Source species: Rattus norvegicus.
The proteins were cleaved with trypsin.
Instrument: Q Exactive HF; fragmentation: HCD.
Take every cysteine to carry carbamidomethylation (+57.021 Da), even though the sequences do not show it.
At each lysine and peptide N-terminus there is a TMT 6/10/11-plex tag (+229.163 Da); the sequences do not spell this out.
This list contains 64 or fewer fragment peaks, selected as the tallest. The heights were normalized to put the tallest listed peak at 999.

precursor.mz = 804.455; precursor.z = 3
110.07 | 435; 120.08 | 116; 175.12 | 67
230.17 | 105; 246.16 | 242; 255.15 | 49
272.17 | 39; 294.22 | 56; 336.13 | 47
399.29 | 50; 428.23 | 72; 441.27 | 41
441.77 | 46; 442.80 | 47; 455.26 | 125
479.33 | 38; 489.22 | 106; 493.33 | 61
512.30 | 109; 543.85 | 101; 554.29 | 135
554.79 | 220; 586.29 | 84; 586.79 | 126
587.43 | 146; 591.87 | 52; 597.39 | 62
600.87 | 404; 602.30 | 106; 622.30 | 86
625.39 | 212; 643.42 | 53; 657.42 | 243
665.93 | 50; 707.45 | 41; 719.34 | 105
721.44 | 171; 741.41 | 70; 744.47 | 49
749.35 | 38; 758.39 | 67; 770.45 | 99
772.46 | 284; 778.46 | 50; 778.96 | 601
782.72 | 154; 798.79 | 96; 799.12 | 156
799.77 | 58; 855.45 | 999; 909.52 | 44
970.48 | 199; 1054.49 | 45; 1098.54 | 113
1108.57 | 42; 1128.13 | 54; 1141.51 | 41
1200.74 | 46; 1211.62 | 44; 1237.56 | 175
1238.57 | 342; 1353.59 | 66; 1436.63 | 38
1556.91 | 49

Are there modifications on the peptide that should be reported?
None.

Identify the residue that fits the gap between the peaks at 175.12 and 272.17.
Difference 97.05, in line with proline (P) (residue mass 97.05).

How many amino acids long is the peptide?
Residue count: 18.

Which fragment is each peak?
175.12 = y1 +R, 272.17 = y2 +P, 489.22 = y4 +GC, 758.39 = y7 +GVL, 855.45 = y8 +P, 428.23 = y8(2+), 970.48 = y9 +D, 1098.54 = y10 +Q, 1211.62 = y11 +L, 587.43 = b1 +K, 294.22 = b1(2+), 399.29 = b3(2+) +PI, 442.80 = b4(2+) +S, 493.33 = b5(2+) +T, 543.85 = b6(2+) +T, 1200.74 = b7 +N, 600.87 = b7(2+), 657.42 = b8(2+) +L, 721.44 = b9(2+) +Q, 1556.91 = b10 +D, 778.96 = b10(2+), 255.15 = y2-NH3, 591.87 = b7-H2O(2+), 770.45 = b10-NH3(2+), 798.79 = precursor-NH3(3+), 230.17 = cleaved tag, 799.12 = precursor-NH3(3+) 13C

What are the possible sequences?
KPISTTNLQDPGVLGCPR [almost certain, 99%]
Probable second peptide in the scan: GPQLFHM[Oxidation]DPSGTFVQCDAR [z=3] - 246.16 = y2, 512.30 = b3, 625.39 = b4, 772.46 = b5, 909.52 = b6, 1237.56 = y11